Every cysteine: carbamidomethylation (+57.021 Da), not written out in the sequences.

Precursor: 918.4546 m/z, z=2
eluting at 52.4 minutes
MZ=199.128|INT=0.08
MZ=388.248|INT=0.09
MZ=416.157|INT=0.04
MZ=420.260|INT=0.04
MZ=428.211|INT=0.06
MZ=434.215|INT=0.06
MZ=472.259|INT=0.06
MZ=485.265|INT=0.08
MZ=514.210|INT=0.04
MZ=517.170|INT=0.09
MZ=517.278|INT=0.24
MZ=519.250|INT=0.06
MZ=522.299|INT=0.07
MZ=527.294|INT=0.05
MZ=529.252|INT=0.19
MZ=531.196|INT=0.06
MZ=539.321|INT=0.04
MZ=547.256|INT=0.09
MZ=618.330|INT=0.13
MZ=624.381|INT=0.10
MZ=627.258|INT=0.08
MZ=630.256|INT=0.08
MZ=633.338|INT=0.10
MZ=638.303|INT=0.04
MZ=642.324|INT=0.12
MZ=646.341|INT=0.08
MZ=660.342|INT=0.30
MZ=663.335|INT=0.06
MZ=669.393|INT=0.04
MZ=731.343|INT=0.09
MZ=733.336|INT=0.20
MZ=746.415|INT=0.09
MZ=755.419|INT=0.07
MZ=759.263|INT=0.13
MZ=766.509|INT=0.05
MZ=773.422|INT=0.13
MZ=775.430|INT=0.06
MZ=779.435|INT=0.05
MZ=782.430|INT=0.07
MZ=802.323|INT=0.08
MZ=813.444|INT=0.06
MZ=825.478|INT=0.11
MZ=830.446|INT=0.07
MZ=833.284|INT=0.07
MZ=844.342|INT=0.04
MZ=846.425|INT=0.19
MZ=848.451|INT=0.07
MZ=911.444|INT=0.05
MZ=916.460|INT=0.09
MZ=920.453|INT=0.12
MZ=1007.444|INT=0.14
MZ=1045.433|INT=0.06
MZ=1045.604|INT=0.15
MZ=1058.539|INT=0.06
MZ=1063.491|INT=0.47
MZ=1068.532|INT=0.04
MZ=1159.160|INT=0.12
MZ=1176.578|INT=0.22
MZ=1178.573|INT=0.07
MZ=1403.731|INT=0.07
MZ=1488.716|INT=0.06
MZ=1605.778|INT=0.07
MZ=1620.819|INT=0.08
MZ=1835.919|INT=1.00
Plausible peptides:
- STLMNLLGCLDTPTSGR 0.99
Calculated monoisotopic mass: 1834.8917 Da; Mass error: +1.6 ppm; Backbone bonds with an ion: 8 of 16; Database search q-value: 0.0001; Neutral mass: 1834.895 Da; Order taken from the database: S1-N5, P13-R17
Assignments: internal-LMNL at 472.259, y5+ at 517.278, b5-H2O+ at 529.252, b5+ at 547.256, y6+ at 618.330, b6-H2O+ at 642.324, b6+ at 660.342, y7+ at 733.336, b7-H2O+ at 755.419, b7+ at 773.422, b8+ at 830.446, y8+ at 846.425, y10+ at 1063.491, y11+ at 1176.578

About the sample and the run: Material from Flavobacterium johnsoniae was analysed. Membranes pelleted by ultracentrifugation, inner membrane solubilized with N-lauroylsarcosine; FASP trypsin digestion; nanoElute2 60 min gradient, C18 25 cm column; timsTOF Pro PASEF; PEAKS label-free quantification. The enzyme used for digestion was trypsin. What were the spectra measured on? timsTOF Pro.